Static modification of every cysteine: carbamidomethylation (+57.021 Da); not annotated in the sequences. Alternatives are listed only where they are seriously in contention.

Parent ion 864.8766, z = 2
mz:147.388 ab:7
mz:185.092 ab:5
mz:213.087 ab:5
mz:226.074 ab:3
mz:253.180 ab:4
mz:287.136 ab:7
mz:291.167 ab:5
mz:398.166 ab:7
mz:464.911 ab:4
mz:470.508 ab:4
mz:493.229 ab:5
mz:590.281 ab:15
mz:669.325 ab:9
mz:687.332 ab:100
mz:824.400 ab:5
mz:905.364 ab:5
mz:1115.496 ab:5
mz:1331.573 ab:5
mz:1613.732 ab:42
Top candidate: DPGQDTYQHPPSDGSK
Estimated confidence: very strong
Mods: none; Elemental formula: C72H105N21O29; Precursor mass error: -0.0 ppm; Backbone bonds with an ion: 9 of 15; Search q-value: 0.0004; Precursor neutral mass: 1727.739 Da; Peptide ends: one end was not made by the enzyme; Order taken from the database: G3-Q4, D5-T6, Y7-Q8, S12-D13, G14-K16
Ions assigned:
| m/z | ion |
|---|---|
| 185.092 | a2 |
| 213.087 | b2 |
| 291.167 | y3 |
| 398.166 | b4 |
| 493.229 | y5 |
| 590.281 | y6 |
| 669.325 | y7-H2O |
| 687.332 | y7 |
| 824.400 | y8 |
| 905.364 | b8 |
| 1115.496 | y10 |
| 1331.573 | y12 |
| 1613.732 | y15 |

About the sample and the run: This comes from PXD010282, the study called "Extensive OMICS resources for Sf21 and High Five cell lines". The study's record names Spodoptera frugiperda and Trichoplusia ni. The peptides come from proteins digested with trypsin. Multiply charged fragments may be listed at their singly charged m/z, since the data were charge-deconvoluted.